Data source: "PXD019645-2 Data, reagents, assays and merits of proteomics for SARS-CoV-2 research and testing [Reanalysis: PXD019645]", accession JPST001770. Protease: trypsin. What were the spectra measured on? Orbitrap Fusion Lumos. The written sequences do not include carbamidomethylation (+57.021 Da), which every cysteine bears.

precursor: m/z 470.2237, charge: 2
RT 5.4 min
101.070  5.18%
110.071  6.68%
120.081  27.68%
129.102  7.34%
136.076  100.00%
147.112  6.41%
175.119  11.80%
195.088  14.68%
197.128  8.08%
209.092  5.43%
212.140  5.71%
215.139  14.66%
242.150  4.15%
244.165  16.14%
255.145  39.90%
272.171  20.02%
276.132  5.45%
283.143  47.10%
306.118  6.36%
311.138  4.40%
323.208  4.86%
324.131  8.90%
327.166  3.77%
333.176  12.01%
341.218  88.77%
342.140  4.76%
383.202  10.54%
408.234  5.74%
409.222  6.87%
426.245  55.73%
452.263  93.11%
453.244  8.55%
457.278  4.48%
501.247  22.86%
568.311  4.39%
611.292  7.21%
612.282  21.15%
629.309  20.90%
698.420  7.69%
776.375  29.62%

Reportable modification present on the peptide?
No modifications to list.

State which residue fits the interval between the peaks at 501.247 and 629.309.
The interval measures 128.062 and matches glutamine (Q), residue mass 128.059.

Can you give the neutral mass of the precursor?
Evaluating 2 × (m/z − 1.00728) gives 938.433 Da.

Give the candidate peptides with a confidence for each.
YFQCPPK
ID confidence: 0.99

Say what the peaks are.
101.070 [immonium Q] | 120.081 [immonium F] | 129.102 [y1-18] | 136.076 [immonium Y] | 147.112 [y1] | 244.165 [y2] | 276.132 [internal FQ] | 283.143 [a2] | 311.138 [b2] | 323.208 [y3-18] | 341.218 [y3] | 501.247 [y4] | 612.282 [y5-17] | 629.309 [y5] | 776.375 [y6]

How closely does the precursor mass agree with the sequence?
With a calculated m/z of 470.2233, the error comes to +0.9 ppm.

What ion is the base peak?
m/z 136.076 represents immonium Y, namely the immonium ion of tyrosine.